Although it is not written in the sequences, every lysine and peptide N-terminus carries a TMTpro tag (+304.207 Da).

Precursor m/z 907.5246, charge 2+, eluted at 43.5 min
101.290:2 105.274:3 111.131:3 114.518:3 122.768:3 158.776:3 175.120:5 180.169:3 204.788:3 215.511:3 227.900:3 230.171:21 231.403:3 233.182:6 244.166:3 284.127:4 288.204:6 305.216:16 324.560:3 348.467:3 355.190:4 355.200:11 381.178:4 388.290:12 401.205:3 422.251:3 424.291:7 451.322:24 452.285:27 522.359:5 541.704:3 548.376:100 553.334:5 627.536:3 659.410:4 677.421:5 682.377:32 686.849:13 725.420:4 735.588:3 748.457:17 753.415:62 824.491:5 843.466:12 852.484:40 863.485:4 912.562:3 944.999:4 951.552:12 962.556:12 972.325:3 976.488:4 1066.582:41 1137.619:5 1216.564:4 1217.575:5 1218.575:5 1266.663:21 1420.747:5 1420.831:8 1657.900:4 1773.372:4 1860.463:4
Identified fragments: [(451.32, "y1 +K"), (548.38, "y2 +P"), (677.42, "y3 +E"), (748.46, "y4 +A"), (863.49, "y5 +D"), (962.56, "y6 +V"), (452.29, "b1 +F"), (553.33, "b2 +T"), (682.38, "b3 +E"), (753.42, "b4 +A"), (852.48, "b5 +V"), (951.55, "b6 +V"), (1066.58, "b7 +D"), (1137.62, "b8 +A"), (1266.66, "b9 +E"), (659.41, "y3-H2O"), (424.29, "a1"), (725.42, "a4"), (824.49, "a5"), (401.21, "TEAV internal"), (305.22, "tag ion")]
Top candidate: FTEAVVDAEPK
ID confidence: 0.99
Formula: C70[13C]14H134N14[15N]4O25
Monoisotopic mass: 1813.0119 Da
Error: +12.6 ppm
Intensity explained: 68%
Backbone bonds with an ion: 10 of 10
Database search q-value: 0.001
From protein: ABI family member 3 binding protein (Abi3bp, A0A338P6S8)
Position in protein: 81-91
Measured neutral mass: 1813.035 Da
Residues whose order the peaks leave open: none

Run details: Derived from Mus musculus. The study examines how protein solubility (the insoluble proteome) changes in mouse white adipose tissue with aging. Soluble and insoluble tissue fractions were labeled with 18-plex TMT, pooled into one mix, and analyzed as a series of basic pH reverse phase fractions. The sample: run type: fraction series; material: white adipose tissue; fraction: basic pH reverse phase fraction 26. Proteins were digested with trypsin. Note that the data were acquired on Q Exactive HF with HCD fragmentation.